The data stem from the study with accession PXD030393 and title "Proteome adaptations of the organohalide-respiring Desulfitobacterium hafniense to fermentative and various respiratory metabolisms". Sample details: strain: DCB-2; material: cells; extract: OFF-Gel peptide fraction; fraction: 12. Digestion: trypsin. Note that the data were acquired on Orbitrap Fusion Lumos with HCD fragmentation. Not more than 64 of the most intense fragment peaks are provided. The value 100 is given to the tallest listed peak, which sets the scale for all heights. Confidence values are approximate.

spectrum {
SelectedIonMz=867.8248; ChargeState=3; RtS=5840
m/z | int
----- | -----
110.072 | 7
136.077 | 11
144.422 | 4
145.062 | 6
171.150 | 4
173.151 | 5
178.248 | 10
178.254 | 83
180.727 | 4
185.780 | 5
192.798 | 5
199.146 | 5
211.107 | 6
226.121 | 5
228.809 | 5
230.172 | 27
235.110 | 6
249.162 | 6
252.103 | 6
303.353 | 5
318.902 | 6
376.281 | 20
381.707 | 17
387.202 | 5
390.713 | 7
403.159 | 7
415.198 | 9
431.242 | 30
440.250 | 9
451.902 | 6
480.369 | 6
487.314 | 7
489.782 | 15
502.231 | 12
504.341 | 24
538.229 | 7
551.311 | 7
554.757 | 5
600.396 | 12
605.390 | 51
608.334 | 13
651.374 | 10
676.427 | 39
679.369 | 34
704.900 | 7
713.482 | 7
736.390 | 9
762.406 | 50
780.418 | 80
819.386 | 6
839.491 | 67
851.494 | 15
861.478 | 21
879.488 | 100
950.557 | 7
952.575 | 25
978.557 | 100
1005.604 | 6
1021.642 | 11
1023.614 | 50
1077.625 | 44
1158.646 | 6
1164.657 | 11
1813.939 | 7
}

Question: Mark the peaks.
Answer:
376.281 y1
504.341 y2
605.390 y3
676.427 y4
839.491 y5
952.575 y6
1023.614 y7
551.311 b3
608.334 b4
679.369 b5
780.418 b6
879.488 b7
978.557 b8
1077.625 b9
1164.657 b10
487.314 y2-NH3
1005.604 y7-H2O
762.406 b6-H2O
861.478 b7-H2O
651.374 a5
851.494 a7
950.557 a8
145.062 int(SG)
171.150 int(VV-CO)
199.146 int(VV)
235.110 int(FS)
136.077 immonium Y
230.172 cleaved tag

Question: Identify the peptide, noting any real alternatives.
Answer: {"(+229.16)-SFSGATVVVSGSGNVAIYATQK(+229.16)": "99%"}

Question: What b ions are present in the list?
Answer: b3, b4, b5, b6, b7, b8, b9 and b10.